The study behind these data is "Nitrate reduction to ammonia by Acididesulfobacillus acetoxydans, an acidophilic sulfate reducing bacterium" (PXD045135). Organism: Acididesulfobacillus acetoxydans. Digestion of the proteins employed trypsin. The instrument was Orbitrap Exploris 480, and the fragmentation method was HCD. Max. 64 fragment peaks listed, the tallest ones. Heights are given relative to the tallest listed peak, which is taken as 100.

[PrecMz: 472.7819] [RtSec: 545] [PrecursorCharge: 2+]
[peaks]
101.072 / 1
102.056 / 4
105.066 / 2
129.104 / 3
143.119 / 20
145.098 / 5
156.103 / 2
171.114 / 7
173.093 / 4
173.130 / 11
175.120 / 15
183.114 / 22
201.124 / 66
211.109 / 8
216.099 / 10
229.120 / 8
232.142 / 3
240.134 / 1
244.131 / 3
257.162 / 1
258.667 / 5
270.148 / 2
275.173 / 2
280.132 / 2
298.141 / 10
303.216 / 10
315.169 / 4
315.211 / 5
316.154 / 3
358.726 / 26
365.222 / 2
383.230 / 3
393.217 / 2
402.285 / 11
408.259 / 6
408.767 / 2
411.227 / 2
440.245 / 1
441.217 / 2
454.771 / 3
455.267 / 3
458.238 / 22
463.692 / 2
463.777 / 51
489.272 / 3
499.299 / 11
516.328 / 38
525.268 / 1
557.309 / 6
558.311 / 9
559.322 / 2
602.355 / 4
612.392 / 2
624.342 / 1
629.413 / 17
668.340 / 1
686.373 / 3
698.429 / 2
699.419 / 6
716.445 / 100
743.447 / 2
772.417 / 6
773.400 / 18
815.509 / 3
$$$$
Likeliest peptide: EVSLNVKR, high, 99%
Calculated monoisotopic mass: 943.5451 Da; Error: +4.4 ppm; Intensity explained: 68%; Cleavages seen: 7 of 7; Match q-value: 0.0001; Source protein: Small ribosomal subunit protein uS13 (rpsM, A0A8S0Y203); Taxon: Acididesulfobacillus acetoxydans; Observed mass: 943.549 Da
Explained peaks: 102.056 is a1, 175.120 is y1, 201.124 is a2, 211.109 is b2-H2O, 229.120 is b2, 258.667 is y4(2+), 298.141 is b3-H2O, 303.216 is y2, 315.169 is internal-SLN, 315.211 is y5(2+), 316.154 is b3, 358.726 is y6(2+), 402.285 is y3, 408.259 is y7(2+), 411.227 is b4-H2O, 463.777 is p-H2O(2+), 499.299 is y4-NH3, 516.328 is y4, 525.268 is b5-H2O, 612.392 is y5-NH3, 624.342 is b6-H2O, 629.413 is y5, 698.429 is y6-H2O, 699.419 is y6-NH3, 716.445 is y6, 815.509 is y7